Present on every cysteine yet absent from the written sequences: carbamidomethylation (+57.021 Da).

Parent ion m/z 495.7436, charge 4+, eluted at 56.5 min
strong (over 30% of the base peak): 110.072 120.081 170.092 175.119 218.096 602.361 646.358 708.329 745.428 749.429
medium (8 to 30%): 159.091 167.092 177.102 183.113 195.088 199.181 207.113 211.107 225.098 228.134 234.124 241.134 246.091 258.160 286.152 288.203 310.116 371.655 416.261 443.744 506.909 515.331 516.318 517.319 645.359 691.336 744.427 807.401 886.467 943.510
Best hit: LNFSHGDHEGHFSVLQR (high)
Modified residues: none
Formula: C87H126N28O26
Intensity explained: 52%
Bond coverage: 10 of 16
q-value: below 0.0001
Protein match: Pyruvate kinase (CHLRE_05g234700v5, A0A2K3DST4)
Position in protein: 1296-1312
Organism: Chlamydomonas reinhardtii
Residues whose order the peaks leave open: L1-N2, F3-S4, G6-E9, L15-Q16
Assignments: imm F 120.081, imm H 110.072, y_5 602.361, y_6 749.429, y_1 175.119, y_13+++ 506.909, y_3 416.261, y_12++ 691.336, int(HG) 195.088, b_2 228.134, b_2-NH3 211.107, y_4 515.331, int(SH) 225.098, int(HGD) 310.116, y_8 943.510, int(HG-CO) 167.092, y_2-NH3 286.152, y_7++ 443.744

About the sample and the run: Organism: Chlamydomonas reinhardtii. Experimental condition: strain: 21gr (CC-1690, mt+); genotype: wild type; material: cilia. Digestion was done with trypsin. Spectra were acquired by HCD fragmentation; the instrument was Q Exactive HF.